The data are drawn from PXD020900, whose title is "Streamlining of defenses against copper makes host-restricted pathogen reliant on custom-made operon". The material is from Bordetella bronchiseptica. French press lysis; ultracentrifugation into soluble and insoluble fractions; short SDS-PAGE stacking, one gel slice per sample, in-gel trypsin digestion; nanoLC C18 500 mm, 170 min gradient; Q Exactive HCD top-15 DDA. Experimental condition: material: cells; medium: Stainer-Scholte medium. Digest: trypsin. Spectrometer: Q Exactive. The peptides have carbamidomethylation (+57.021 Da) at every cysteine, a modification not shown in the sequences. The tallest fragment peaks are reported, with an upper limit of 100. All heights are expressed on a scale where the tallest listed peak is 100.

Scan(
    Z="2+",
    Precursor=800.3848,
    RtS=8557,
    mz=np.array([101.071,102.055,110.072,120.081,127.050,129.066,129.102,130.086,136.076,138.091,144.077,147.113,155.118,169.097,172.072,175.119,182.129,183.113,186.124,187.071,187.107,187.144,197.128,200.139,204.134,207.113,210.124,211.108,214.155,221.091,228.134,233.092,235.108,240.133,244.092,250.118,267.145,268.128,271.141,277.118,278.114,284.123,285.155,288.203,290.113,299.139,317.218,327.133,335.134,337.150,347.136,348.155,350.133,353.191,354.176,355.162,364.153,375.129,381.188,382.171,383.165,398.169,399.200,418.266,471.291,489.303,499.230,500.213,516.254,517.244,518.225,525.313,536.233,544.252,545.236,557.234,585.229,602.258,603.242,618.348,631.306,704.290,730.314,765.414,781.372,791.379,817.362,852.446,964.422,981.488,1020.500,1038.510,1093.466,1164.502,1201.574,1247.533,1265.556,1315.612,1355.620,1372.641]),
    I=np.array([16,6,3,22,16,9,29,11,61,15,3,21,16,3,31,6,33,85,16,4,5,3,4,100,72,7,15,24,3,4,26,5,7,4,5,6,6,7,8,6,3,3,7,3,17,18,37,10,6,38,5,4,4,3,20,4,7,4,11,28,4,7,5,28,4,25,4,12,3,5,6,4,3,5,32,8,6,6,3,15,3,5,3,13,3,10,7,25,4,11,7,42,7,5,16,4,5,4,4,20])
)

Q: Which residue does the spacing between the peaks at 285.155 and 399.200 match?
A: Peak-to-peak difference 114.045; matches asparagine (N), residue mass 114.043.

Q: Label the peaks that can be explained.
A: 147.113 -> y1, 204.134 -> y2, 317.218 -> y3, 418.266 -> y4, 489.303 -> y5, 618.348 -> y6, 765.414 -> y7, 852.446 -> y8, 981.488 -> y9, 1038.510 -> y10, 1201.574 -> y11, 1315.612 -> y12, 1372.641 -> y13, 228.134 -> b2, 285.155 -> b3, 399.200 -> b4, 129.102 -> y1-H2O, 130.086 -> y1-NH3, 186.124 -> y2-H2O, 187.107 -> y2-NH3, 471.291 -> y5-H2O, 1020.500 -> y10-H2O, 1355.620 -> y13-NH3, 210.124 -> b2-H2O, 211.108 -> b2-NH3, 267.145 -> b3-H2O, 268.128 -> b3-NH3, 381.188 -> b4-H2O, 382.171 -> b4-NH3, 544.252 -> b5-H2O, 545.236 -> b5-NH3, 602.258 -> b6-NH3, 730.314 -> b7-H2O, 964.422 -> b9-H2O, 1093.466 -> b10-H2O, 1164.502 -> b11-H2O, 101.071 -> a1, 200.139 -> a2, 791.379 -> precursor-H2O(2+), 144.077 -> int. GN-CO, 172.072 -> int. GN, 187.071 -> int. GE, 207.113 -> int. SF-CO, 221.091 -> int. YG, 235.108 -> int. SF, 250.118 -> int. NY-CO, 271.141 -> int. VGN, 277.118 -> int. FE, 278.114 -> int. NY, 335.134 -> int. GNY, 348.155 -> int. FEA, 350.133 -> int. YGE, 364.153 -> int. ESF, 102.055 -> immonium E, 120.081 -> immonium F, 136.076 -> immonium Y

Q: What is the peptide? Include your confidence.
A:
- QVGNYGESFEATLGK, almost certain